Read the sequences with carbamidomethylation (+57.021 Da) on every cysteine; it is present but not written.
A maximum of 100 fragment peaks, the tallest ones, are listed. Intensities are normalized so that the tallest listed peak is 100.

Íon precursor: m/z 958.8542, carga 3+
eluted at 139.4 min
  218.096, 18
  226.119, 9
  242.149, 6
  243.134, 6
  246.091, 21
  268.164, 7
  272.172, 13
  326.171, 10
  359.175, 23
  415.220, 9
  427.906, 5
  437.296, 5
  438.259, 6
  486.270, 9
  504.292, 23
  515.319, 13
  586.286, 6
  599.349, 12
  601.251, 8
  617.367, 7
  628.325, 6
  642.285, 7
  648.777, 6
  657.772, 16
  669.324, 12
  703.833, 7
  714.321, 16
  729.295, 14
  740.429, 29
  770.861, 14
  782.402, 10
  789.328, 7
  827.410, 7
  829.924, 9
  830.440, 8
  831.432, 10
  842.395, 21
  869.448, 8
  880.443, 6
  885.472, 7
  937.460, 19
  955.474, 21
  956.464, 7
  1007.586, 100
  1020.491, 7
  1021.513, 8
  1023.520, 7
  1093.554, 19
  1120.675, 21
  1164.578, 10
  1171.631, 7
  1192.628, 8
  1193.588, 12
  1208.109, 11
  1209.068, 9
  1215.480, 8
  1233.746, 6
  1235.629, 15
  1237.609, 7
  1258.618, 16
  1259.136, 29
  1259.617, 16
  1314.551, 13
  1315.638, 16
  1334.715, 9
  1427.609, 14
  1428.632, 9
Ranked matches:
* EEDVQQIISQQLETILPGLPQPVATK (prob. 0.90)
PTMs: none
Elemental formula: C127H212N32O43
Calculated monoisotopic mass: 2873.5386 Da
Error: +0.8 ppm
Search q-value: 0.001
Peak labels: 515.319 = y5; 740.429 = y7; 1007.586 = y10; 504.292 = y10^2+; 1120.675 = y11; 1233.746 = y12; 601.251 = b5; 729.295 = b6; 842.395 = b7; 955.474 = b8; 937.460 = b8-18; 268.164 = internal LPG

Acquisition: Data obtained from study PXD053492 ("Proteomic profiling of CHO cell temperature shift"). The sample comes from Cricetulus griseus. The sample: strain: CHO-K1 (monoclonal antibody producing); material: cells; medium: SFM-II; treatment: 37 °C (no shift). Enzyme: trypsin. How were the spectra acquired? On Orbitrap Eclipse, using HCD.